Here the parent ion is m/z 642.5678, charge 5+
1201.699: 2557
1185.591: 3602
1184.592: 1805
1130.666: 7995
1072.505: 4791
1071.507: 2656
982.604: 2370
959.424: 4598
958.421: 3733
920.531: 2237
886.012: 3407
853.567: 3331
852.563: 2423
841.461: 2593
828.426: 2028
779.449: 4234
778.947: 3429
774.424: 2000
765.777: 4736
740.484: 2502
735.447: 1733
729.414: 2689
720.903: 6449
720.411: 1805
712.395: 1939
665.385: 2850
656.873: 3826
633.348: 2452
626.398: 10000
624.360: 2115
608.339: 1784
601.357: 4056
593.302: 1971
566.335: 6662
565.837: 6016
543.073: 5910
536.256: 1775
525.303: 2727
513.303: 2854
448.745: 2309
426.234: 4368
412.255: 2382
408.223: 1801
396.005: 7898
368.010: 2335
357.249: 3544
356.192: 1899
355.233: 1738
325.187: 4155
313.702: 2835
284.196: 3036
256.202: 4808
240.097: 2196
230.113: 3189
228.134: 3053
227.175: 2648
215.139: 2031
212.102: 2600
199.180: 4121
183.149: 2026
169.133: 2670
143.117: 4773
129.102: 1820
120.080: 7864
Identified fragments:
357.249,y3
735.447,y6
920.531,y8
1130.666,y10
565.837,y10 2+
1201.699,y11
601.357,y11 2+
665.385,y12 2+
729.414,y13 2+
778.947,y14 2+
886.012,y16 2+
765.777,y21 3+
284.196,b2
412.255,b3
513.303,b4
712.395,b6
129.102,y1-H2O
656.873,y12-NH3 2+
720.903,y13-NH3 2+
566.335,b5-H2O
143.117,a1
256.202,a2
325.187,int. PVQ
356.192,int. VQQ
426.234,int. TPVQ
525.303,int. PVQTV
779.449,y14 2+ iso1
Top hit: (cam)-IIQTAQTTPVQTVTIVQQAPLGQHQLPIK
ID confidence: medium, 70%
Other candidates: nothing close

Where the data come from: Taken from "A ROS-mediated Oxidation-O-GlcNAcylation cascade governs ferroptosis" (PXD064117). Sample species: Homo sapiens. Sample conditions: material: immunoprecipitated FOXK2 protein; extract: FOXK2 immunoprecipitation, S-Trap digest. Proteins were cut into peptides with trypsin. Fragment spectra were generated by HCD and measured on Orbitrap Fusion Lumos.